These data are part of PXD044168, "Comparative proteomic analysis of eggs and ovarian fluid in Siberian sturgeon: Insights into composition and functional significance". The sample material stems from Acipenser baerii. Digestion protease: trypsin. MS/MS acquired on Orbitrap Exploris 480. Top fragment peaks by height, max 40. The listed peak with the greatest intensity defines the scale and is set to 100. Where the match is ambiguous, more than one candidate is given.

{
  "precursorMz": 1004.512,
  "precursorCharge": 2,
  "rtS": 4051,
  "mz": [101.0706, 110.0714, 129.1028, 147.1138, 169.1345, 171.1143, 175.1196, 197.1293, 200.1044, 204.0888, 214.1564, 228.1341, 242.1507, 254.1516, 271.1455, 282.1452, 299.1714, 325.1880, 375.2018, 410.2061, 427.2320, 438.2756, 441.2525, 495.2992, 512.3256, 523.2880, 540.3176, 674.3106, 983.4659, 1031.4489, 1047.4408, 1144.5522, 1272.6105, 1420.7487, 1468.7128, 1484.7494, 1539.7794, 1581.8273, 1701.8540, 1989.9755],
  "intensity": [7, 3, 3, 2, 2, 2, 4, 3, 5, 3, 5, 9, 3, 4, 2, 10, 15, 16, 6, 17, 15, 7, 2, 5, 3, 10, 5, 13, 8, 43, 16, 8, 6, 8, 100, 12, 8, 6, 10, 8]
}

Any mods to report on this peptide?
No.

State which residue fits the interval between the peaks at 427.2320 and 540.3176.
The distance between the peaks is 113.0856, which fits the residue mass of leucine or isoleucine (L/I), 113.0841.

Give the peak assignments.
101.0706 a1+; 169.1345 internal-PV-CO; 171.1143 internal-AV; 175.1196 y1+; 197.1293 internal-PV; 200.1044 b2+; 214.1564 internal-QI-CO; 228.1341 internal-VQ; 242.1507 internal-QI; 282.1452 b3-NH3+; 299.1714 b3+; 325.1880 internal-PVQ; 375.2018 y3+; 410.2061 b4-NH3+; 427.2320 b4+; 438.2756 internal-VQIP; 512.3256 a5+; 523.2880 b5-NH3+; 540.3176 b5+; 674.3106 y6+; 1031.4489 y9+; 1144.5522 y10+; 1272.6105 y11+; 1468.7128 y13+

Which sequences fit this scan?
QAVQIPVQIPMEPSDAER
Certainty: near certain, 99%

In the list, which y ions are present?
y1, y3, y6, y9, y10, y11 and y13.

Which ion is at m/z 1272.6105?
m/z 1272.6105 represents y11+, namely the last 11 residues (QIPMEPSDAER), charge 1+.